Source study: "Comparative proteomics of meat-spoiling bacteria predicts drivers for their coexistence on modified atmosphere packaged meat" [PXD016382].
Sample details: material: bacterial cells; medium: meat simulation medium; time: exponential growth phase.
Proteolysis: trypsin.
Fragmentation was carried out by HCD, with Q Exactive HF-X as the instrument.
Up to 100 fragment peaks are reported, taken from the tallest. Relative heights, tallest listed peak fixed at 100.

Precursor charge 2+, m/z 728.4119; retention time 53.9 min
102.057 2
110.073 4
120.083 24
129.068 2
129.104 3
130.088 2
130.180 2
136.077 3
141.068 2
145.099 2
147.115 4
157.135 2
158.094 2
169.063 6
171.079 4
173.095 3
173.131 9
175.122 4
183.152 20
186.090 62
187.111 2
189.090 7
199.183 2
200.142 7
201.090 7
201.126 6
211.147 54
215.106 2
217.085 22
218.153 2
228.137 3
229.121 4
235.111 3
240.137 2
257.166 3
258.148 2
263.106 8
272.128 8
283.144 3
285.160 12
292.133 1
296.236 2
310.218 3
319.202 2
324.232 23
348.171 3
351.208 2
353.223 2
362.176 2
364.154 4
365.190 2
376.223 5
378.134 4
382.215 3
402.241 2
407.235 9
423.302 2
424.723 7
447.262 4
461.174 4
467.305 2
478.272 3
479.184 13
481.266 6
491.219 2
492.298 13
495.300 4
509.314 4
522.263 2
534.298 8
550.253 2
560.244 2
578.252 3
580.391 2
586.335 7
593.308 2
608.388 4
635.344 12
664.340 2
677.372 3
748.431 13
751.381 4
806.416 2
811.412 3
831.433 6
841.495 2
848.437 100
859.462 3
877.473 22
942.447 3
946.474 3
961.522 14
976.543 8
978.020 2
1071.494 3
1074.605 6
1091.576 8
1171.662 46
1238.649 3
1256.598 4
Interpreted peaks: 175.122 y1+ | 492.298 y4+ | 751.381 y7+ | 848.437 y8+ | 424.723 y8++ | 961.522 y9+ | 481.266 y9++ | 1074.605 y10+ | 1171.662 y11+ | 586.335 y11++ | 186.090 b2+ | 285.160 b3+ | 382.215 b4+ | 495.300 b5+ | 608.388 b6+ | 169.063 b2-NH3+ | 365.190 b4-NH3+ | 478.272 b5-NH3+ | 158.094 a2+ | 257.166 a3+ | 467.305 a5+ | 580.391 a6+ | 183.152 internal PI-CO | 211.147 internal PI | 310.218 internal VPI | 324.232 internal PII | 423.302 internal VPII | 120.083 Imm-F
Call: ANVPIIPGSDGFIR [secure]
Modifications: none
Chemical formula: C66H106N18O19
Theoretical neutral mass: 1454.7882 Da
Explained intensity: 58%
Cleavages seen: 8 of 13
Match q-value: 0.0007
Order not fixed by the main ion series: A1-N2, G8-D10, G11-I13
Another precursor seems to contribute: TDFDVELTSAGTAK, charge 2, m/z 727.87; its peaks: 147.115 y1+ | 217.085 b2+ | 218.153 y2+ | 319.202 y3+ | 364.154 b3+ | 376.223 y4+ | 447.262 y5+ | 479.184 b4+ | 534.298 y6+ | 578.252 b5+ | 635.344 y7+ | 748.431 y8+ | 877.473 y9+ | 976.543 y10+ | 1091.576 y11+ | 1238.649 y12+